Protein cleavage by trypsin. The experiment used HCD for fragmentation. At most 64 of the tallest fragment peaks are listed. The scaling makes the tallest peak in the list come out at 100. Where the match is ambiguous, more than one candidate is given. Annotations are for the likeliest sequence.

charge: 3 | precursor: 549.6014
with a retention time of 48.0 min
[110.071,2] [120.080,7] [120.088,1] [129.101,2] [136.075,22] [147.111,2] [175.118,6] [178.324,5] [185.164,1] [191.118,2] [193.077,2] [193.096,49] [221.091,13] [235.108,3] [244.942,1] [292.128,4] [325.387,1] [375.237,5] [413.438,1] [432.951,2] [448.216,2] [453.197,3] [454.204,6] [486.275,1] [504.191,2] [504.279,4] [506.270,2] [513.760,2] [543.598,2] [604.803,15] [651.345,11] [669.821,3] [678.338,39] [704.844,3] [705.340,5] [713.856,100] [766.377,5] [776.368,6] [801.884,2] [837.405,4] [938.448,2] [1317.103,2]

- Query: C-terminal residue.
  R, that is, arginine.

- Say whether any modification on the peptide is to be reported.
  Negative.

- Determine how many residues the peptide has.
  The peptide is 14 residues long.

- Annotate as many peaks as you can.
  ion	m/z
y12 2+	713.86
a2	193.10
y11 2+	678.34
immonium Y	136.08
y10 2+	604.80
b2	221.09
y5	651.35
immonium F	120.08
y1	175.12
y12-NH3 2+	705.34
y6	766.38
y3	375.24
y4	504.28
b3	292.13
y7	837.41
y12-H2O 2+	704.84
internal YA	235.11
y11-NH3 2+	669.82
prec-H2O 3+	543.60
y8	938.45
y4-H2O	486.28

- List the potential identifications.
    GYAFNRTADFETVR, probability 0.99